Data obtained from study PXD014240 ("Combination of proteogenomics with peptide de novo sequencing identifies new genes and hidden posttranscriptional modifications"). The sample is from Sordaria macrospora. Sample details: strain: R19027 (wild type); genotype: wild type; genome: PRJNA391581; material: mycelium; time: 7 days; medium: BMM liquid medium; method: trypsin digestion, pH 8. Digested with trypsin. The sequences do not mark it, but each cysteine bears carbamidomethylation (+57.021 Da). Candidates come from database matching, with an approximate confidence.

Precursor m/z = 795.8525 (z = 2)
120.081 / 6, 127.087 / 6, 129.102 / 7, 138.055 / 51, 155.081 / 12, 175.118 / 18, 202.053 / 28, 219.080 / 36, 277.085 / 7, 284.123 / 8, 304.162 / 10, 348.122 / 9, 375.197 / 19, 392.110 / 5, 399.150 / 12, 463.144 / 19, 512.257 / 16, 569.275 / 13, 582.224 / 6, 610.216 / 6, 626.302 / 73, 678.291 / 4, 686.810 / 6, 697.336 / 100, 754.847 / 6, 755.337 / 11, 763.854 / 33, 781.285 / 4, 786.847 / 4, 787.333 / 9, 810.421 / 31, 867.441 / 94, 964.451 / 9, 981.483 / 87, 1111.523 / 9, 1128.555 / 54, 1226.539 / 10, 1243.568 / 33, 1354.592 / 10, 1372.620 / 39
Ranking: {"AM(ox)EDFNGLAGGHAER": 0.99}
Error: +0.7 ppm
Explained intensity: 87%
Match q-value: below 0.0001
From protein: PH domain-containing protein (SMACR_06313, A0A8S9A2Y7)
Position in protein: 234-248
Protein's organism: Sordaria macrospora
Residues the ladder does not order: A1-M2
Annotated peaks: Imm-F at 120.081, b(2)-CH4SO at 155.081, y(1) at 175.118, b(2) at 219.080, M(ox)E internal at 277.085, b(3)-CH4SO at 284.123, y(2) at 304.162, b(3) at 348.122, y(3) at 375.197, M(ox)ED internal at 392.110, b(4)-CH4SO at 399.150, b(4) at 463.144, y(4) at 512.257, y(5) at 569.275, a(5) at 582.224, b(5) at 610.216, y(6) at 626.302, y(13)^2 at 686.810, y(7) at 697.336, p-CH4SO^2 at 763.854, b(7) at 781.285, p-H2O^2 at 786.847, p-NH3^2 at 787.333, y(8) at 810.421, y(9) at 867.441, y(10)-NH3 at 964.451, y(10) at 981.483, y(11)-NH3 at 1111.523, y(11) at 1128.555, y(12)-NH3 at 1226.539, y(12) at 1243.568, y(13) at 1372.620